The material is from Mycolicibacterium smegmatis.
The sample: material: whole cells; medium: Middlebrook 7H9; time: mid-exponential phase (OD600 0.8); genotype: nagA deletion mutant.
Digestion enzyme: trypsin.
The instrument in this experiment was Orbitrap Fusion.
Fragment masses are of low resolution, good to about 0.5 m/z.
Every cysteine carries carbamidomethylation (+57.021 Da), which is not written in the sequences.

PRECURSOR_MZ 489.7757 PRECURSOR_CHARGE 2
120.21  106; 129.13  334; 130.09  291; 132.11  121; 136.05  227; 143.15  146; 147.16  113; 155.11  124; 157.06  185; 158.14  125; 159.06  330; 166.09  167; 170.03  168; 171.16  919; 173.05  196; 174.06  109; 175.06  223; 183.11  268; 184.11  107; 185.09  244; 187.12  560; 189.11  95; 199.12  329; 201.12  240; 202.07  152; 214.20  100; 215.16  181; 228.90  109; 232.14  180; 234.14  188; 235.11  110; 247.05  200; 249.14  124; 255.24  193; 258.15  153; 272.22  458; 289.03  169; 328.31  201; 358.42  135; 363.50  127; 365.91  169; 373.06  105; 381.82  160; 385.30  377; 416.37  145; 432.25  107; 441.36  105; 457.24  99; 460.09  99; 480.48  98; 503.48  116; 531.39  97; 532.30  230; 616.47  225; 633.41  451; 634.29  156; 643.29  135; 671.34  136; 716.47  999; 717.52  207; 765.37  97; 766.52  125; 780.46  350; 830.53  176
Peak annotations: {"120.21": "F immonium", "171.16": "a2", "175.06": "y1", "199.12": "b2", "272.22": "y2", "385.30": "y3", "532.30": "y4", "633.41": "y5", "634.29": "y5 13C", "780.46": "y6"}
Likeliest peptide: VVM[Oxidation]TFLPR, 99%
Elemental formula: C45H75N11O11S
Precursor mass error: +0.0 ppm
Intensity explained: 27%
Backbone bonds with an ion: 6 of 7
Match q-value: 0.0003
Protein match: Zinc-type alcohol dehydrogenase (E subunit) AdhE (adhE1, I7F4P5)
Protein positions: 88-95
Organism: Mycolicibacterium smegmatis
Precursor neutral mass: 977.537 Da
Residues whose order the peaks leave open: none